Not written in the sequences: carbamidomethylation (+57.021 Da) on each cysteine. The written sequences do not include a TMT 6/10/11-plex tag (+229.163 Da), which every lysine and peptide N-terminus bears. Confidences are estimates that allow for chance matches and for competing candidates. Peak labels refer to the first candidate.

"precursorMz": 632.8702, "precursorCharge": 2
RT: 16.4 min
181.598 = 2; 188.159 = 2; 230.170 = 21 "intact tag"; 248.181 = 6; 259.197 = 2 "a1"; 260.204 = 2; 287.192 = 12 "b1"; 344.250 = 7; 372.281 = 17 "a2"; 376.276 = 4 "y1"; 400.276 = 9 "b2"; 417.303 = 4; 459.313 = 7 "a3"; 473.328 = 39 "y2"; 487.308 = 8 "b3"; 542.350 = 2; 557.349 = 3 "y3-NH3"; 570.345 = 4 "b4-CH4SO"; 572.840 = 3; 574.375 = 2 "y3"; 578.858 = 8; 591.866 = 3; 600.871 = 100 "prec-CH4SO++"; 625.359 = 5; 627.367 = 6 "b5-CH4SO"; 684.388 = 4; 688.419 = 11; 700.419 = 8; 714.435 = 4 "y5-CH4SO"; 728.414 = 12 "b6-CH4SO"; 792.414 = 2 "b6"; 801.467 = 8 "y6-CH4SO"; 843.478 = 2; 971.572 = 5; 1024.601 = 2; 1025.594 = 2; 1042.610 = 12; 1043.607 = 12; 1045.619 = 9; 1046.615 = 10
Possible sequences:
1. GISM[Oxidation]GTPK, probability 0.99
Modifications: oxidation on M4 | Formula: C49[13C]8H99N11[15N]2O16S | Intensity explained: 68% | Bonds covered: 6 of 7 | From protein: Cation-independent mannose-6-phosphate receptor (Igf2r, G3V824) | Protein positions: 1760-1767 | Taxon: Rattus norvegicus | Observed mass: 1263.726 Da | Order not shown by the fragments: M4-G5

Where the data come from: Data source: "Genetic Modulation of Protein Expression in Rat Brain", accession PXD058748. The sample originates from Rattus norvegicus. Experimental condition: material: whole brain. Proteolysis was carried out with trypsin. Fragmentation: HCD; instrument: Orbitrap Fusion.